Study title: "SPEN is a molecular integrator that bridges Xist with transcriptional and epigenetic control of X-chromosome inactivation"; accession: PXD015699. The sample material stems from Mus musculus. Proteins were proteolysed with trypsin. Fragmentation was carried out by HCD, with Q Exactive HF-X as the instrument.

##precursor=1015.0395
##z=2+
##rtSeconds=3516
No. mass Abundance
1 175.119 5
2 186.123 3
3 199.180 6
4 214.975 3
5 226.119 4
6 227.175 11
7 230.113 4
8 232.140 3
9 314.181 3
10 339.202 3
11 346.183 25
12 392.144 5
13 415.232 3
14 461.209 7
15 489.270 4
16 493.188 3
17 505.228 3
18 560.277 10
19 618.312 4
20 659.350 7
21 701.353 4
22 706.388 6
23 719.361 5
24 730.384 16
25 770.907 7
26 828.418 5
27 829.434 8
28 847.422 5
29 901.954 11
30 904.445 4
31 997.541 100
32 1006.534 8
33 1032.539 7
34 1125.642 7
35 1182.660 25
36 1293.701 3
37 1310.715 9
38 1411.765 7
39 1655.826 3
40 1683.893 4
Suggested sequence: LLFDETQGKPAVAVVDNGR, probability 0.99
Modified residues: none | Chemical formula: C89H145N25O29 | Mass error: +0.2 ppm | Bonds covered: 15 of 18 | From protein: Structural maintenance of chromosomes flexible hinge domain-containing protein 1 (Smchd1, Q6P5D8) | Neutral mass: 2028.064 Da
Peaks accounted for:
175.12 y1
232.14 y2
346.18 y3
461.21 y4
560.28 y5
659.35 y6
730.38 y7
997.54 y10
1125.64 y11
1182.66 y12
1310.72 y13
1411.77 y14
706.39 y14 2+
770.91 y15 2+
1655.83 y16
828.42 y16 2+
901.95 y17 2+
227.18 b2
489.27 b4
618.31 b5
719.36 b6
847.42 b7
904.45 b8
1032.54 b9
1683.89 b16
1293.70 y13-NH3
701.35 b6-H2O
199.18 a2
1006.53 precursor-NH3 2+
186.12 int GK
230.11 int TQ
314.18 int QGK
339.20 int PAVA
392.14 int FDE
415.23 int TQGK
505.23 int LFDE